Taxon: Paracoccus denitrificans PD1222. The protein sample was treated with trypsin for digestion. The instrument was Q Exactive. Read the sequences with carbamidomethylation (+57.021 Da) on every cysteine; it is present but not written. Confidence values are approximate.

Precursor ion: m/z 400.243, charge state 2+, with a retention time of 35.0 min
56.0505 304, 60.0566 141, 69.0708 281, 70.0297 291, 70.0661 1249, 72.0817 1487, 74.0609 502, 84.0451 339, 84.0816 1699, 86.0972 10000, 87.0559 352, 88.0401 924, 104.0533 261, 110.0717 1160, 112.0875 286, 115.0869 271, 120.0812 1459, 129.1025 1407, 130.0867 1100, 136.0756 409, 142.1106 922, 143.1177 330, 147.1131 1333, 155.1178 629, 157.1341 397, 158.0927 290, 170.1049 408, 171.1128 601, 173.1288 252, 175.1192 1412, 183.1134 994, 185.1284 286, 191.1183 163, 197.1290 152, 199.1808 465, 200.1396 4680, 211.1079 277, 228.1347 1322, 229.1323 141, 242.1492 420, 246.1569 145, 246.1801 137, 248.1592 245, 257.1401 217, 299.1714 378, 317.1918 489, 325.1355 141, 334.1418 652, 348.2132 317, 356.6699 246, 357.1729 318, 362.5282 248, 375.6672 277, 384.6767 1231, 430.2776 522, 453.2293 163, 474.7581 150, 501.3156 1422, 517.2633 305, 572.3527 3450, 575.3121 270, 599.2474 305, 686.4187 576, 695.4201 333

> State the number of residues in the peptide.
Length: 8 residues.

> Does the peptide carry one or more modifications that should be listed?
No, none to report.

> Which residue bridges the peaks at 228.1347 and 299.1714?
That is a gap of 71.0367, so it matches alanine (A) (residue mass 71.0371).

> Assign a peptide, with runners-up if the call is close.
NLAALAAR
Posterior probability: 99%
Also possible: none in contention

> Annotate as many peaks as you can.
* 86.0972 = imm. L/I
* 87.0559 = a1
* 112.0875 = imm. R-17
* 157.1341 = LA-28 internal
* 158.0927 = y1-17
* 175.1192 = y1
* 185.1284 = LA internal
* 200.1396 = a2
* 211.1079 = b2-17
* 228.1347 = b2
* 229.1323 = y2-17
* 246.1569 = y2
* 299.1714 = b3
* 317.1918 = y3
* 430.2776 = y4
* 501.3156 = y5
* 572.3527 = y6

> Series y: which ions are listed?
y1, y2, y3, y4, y5 and y6.

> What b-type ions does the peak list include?
b2 and b3.

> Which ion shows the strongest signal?
m/z 86.0972 represents imm. L/I, namely the immonium ion of leucine or isoleucine.